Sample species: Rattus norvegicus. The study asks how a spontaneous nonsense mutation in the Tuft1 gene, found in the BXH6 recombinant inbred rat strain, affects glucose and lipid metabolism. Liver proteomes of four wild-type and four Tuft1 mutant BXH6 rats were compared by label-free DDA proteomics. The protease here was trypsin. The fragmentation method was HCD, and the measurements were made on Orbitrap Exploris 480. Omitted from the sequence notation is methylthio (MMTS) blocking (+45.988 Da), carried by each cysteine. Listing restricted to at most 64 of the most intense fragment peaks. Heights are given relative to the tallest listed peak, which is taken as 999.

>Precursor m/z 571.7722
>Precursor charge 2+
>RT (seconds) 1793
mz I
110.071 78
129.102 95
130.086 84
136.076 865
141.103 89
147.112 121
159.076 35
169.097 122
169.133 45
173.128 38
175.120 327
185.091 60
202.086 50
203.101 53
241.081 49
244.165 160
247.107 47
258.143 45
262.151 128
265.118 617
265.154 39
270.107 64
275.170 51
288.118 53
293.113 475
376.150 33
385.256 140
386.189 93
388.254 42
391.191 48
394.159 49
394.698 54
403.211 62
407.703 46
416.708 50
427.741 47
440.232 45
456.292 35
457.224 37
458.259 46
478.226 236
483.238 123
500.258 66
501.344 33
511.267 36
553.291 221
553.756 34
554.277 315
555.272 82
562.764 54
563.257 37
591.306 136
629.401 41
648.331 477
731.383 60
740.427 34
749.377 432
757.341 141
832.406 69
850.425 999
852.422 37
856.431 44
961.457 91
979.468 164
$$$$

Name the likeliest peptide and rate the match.
YETTGLSESR (confident)

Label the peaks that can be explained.
y8 = 850.425, imm(Y) = 136.076, a2 = 265.118, y6 = 648.331, b2 = 293.113, y7 = 749.377, y1 = 175.120, y4 = 478.226, y9 = 979.468, y5 = 591.306, y2 = 262.151, y9-H2O = 961.457, internal-TT-H2O = 185.091, precursor-H2O 2+ = 562.764, internal-TT = 203.101, y8-H2O 2+ = 416.708, b3 = 394.159, y3 = 391.191, internal-GLS = 258.143, precursor-NH3 2+ = 563.257, internal-TG = 159.076, b3-H2O = 376.150

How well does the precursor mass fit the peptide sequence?
The error is +4.1 ppm relative to the theoretical m/z of 571.7698.

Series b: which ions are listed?
b2 and b3.

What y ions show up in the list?
y1, y2, y3, y4, y5, y6, y7, y8 and y9.

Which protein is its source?
Syntaxin-binding protein 2 (Stxbp2, Q62753), residues 266 to 275.